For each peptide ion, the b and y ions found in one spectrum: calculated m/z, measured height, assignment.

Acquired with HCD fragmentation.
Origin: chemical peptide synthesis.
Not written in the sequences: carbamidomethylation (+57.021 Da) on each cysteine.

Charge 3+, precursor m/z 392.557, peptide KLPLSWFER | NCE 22
175.119	8	y1
226.119	11	y3++
242.186	5	b2
270.181	2	b5++
304.162	23	y2
319.158	8	y4++
339.239	8	b3
362.674	3	y5++
451.230	100	y3
452.323	20	b4
467.743	3	y7++
539.355	19	b5
637.309	31	y4
724.341	11	y5
725.434	4	b6

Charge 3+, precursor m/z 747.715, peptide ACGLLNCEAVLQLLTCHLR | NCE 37
175.119	27	y1
213.135	1	y3++
232.075	50	b2
288.203	18	y2
289.096	100	b3
293.150	3	y4++
343.674	5	y5++
400.216	5	y6++
402.181	20	b4
425.262	22	y3
456.758	4	y7++
515.265	9	b5
520.787	2	y8++
577.329	5	y9++
585.293	38	y4
626.863	2	y10++
629.308	5	b6
662.382	4	y11++
686.340	92	y5
789.338	3	b7
799.424	96	y6
806.919	3	y13++
863.940	2	y14++
912.508	92	y7
918.381	7	b8
920.482	2	y15++
989.418	10	b9
1005.535	2	y17++
1040.567	93	y8
1088.486	6	b10
1153.651	99	y9
1252.719	36	y10
1323.757	30	y11
1452.799	12	y12
1612.830	6	y13
1726.873	3	y14

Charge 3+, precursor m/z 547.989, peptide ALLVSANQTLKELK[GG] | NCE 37
131.081	15	y1++
185.128	100	b2
261.156	62	y1
298.213	34	b3
374.240	23	y2
484.313	3	b5
487.287	6	y7++
503.282	7	y3
544.309	2	y8++
623.344	2	y10++
631.377	29	y4
744.461	22	y5
845.509	35	y6
973.568	11	y7
1087.611	10	y8
1158.648	4	y9
1245.680	10	y10

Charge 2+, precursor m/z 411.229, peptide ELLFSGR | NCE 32
175.119	74	y1
232.140	12	y2
243.134	17	b2
319.172	66	y3
466.241	100	y4
579.325	73	y5
692.409	3	y6